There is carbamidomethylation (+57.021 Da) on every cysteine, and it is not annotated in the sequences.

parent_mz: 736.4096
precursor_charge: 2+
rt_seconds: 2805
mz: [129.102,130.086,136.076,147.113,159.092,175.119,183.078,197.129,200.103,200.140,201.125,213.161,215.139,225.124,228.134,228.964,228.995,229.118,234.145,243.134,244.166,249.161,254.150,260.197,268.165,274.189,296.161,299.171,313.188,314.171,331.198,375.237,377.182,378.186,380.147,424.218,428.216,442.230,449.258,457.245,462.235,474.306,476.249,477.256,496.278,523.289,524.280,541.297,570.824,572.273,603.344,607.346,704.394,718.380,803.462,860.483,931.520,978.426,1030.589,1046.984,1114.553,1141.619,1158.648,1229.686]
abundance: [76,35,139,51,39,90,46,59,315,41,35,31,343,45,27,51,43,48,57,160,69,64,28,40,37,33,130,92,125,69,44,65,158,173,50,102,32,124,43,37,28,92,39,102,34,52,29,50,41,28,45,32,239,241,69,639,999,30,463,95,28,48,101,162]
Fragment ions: y1 +R 175.119; y2 +V 274.189; y3 +T 375.237; y4 +V 474.306; y5 +E 603.344; y6 +T 704.394; y7 +V 803.462; y8 +G 860.483; y9 +A 931.520; y10 +V 1030.589; y11 +Q 1158.648; y12 +A 1229.686; b2 +EI 243.134; b3 +A 314.171; b4 +Q 442.230; b5 +V 541.297; y11-NH3 1141.619; y11-H2O^2 570.824; b2-H2O 225.124; b3-H2O 296.161; b4-H2O 424.218; b5-H2O 523.289; a2 215.139; internal AQ 200.103; internal QV-CO 200.140; internal VT 201.125; internal QV 228.134; internal EV 229.118; internal AQV 299.171; internal IAQ 313.188
Assignment: EIAQVAGVTEVTVR, firm, 99%
Molecular formula: C63H110N18O22
Precursor mass error: +0.3 ppm
Cleavages seen: 12 of 13
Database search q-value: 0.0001
Neutral mass: 1470.805 Da
Order not fixed by the main ion series: E1-I2

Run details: The proteins underwent trypsin digestion. Setup: Orbitrap Exploris 480, HCD.